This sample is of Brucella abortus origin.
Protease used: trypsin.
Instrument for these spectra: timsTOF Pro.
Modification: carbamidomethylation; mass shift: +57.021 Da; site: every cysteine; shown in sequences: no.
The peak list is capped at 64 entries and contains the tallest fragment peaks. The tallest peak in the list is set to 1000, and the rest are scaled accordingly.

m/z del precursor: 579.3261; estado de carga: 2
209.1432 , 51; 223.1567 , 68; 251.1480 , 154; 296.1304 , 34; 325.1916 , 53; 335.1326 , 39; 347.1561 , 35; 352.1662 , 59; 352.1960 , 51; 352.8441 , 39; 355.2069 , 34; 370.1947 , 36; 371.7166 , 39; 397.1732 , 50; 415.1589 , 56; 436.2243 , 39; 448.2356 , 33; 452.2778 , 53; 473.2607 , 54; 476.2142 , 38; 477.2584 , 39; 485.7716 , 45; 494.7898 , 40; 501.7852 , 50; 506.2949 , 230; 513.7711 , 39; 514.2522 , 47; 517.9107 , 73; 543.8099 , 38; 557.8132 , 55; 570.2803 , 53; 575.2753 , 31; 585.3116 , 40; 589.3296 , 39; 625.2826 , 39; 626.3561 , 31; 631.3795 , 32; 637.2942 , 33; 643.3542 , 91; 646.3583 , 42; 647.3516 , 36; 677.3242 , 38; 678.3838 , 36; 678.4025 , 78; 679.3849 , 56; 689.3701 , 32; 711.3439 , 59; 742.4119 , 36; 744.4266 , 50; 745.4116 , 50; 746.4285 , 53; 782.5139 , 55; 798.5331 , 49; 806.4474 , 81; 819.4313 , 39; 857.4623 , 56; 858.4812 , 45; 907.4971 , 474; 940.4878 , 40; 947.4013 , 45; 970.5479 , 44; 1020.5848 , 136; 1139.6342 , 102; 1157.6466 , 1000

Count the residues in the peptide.
9 amino acid residues.

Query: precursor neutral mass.
Neutral mass: 1156.638 Da; formula: (m/z − 1.00728) × 2.

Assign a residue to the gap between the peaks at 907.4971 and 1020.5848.
Here the gap is 113.0877, a match for leucine or isoleucine (L/I) with its residue mass of 113.0841.

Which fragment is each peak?
y5+ at 678.4025 | y6+ at 806.4474 | y7+ at 907.4971 | y8+ at 1020.5848 | b2+ at 251.1480 | b3+ at 352.1960 | y8-H2O++ at 501.7852 | b6-H2O+ at 689.3701 | a2+ at 223.1567

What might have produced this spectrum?
HITQNIYLR
Assignment confidence: 99%